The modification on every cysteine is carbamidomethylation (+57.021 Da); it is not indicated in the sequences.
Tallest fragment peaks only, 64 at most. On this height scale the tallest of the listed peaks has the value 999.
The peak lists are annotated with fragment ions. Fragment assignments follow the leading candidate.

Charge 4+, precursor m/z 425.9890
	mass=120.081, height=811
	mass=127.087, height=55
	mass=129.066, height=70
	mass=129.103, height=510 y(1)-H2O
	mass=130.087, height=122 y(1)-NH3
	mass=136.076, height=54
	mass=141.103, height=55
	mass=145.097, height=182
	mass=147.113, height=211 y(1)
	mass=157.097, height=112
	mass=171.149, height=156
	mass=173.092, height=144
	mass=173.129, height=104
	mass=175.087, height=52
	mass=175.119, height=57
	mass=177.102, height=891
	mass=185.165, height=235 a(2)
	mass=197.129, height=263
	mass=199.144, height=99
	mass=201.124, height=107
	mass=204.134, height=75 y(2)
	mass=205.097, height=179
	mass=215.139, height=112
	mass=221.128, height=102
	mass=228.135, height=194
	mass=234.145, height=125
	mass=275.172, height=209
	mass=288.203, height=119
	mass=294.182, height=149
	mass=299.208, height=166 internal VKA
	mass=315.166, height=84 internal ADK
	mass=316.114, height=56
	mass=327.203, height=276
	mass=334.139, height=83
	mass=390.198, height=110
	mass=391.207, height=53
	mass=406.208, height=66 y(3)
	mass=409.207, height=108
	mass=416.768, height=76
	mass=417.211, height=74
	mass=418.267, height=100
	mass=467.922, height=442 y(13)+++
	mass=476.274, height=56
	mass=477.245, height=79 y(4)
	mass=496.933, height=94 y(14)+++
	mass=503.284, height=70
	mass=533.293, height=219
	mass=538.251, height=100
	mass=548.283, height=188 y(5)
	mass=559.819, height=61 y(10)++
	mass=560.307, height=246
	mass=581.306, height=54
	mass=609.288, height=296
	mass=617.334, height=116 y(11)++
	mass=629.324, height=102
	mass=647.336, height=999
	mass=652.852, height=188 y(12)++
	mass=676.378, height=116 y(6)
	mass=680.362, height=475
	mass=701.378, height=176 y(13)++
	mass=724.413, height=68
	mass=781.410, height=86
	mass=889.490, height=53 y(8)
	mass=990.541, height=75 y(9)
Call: VLSPADKTNVKAAW[Oxidation]GK, probability 90%
Modified residues: oxidation on W14
Elemental formula: C76H125N21O23
Calculated monoisotopic mass: 1699.9257 Da
Precursor mass error: +0.7 ppm
Matched intensity: 27%
Cleavages seen: 13 of 15
Protein match: Hemoglobin subunit alpha (HBA1, P69905)
Protein's organism: Homo sapiens
Residues the ladder does not order: V1-L2, N9-V10

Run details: Sample: Homo sapiens. Conditions of this sample: material: healthy skin; clinical group: healthy volunteer. Digestion was done with trypsin. For these measurements the instrument was Q Exactive and fragmentation was done by HCD.